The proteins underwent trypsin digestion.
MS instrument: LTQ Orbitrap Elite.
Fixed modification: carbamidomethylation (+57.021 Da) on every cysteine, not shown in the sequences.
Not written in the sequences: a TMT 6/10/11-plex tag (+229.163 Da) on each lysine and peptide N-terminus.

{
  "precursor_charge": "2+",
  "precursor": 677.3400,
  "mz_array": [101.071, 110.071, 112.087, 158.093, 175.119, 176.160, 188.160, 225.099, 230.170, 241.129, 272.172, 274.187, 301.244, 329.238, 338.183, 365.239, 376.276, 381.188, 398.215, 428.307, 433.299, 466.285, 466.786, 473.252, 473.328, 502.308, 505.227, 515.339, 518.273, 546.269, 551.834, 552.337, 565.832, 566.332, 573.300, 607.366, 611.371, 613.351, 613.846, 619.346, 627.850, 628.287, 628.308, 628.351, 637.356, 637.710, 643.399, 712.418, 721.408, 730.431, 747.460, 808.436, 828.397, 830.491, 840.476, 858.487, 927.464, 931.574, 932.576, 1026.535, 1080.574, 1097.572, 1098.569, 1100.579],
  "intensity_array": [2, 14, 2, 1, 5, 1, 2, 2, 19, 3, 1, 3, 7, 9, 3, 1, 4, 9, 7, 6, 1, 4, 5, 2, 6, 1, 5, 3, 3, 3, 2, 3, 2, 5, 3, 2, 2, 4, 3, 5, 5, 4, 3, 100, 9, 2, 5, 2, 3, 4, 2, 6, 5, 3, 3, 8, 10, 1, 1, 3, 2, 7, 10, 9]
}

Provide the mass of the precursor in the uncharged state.
Evaluating 2 × (m/z − 1.00728) gives 1352.665 Da.

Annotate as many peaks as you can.
628.351 is parent-H3PO4 2+ | 230.170 is cleaved tag | 927.464 is y9-H3PO4 | 329.238 is b1 | 858.487 is b6 | 398.215 is y4-H3PO4 | 301.244 is a1 | 428.307 is b2 | 828.397 is y8-H3PO4 | 175.119 is y1 | 643.399 is b4 | 730.431 is b5 | 515.339 is b3 | 840.476 is b6-H2O | 830.491 is a6 | 101.071 is imm Q | 712.418 is b5-H2O | 112.087 is imm R-NH3 | 158.093 is y1-NH3

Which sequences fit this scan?
VVSQSQPGS(ph)R
Assignment confidence: very high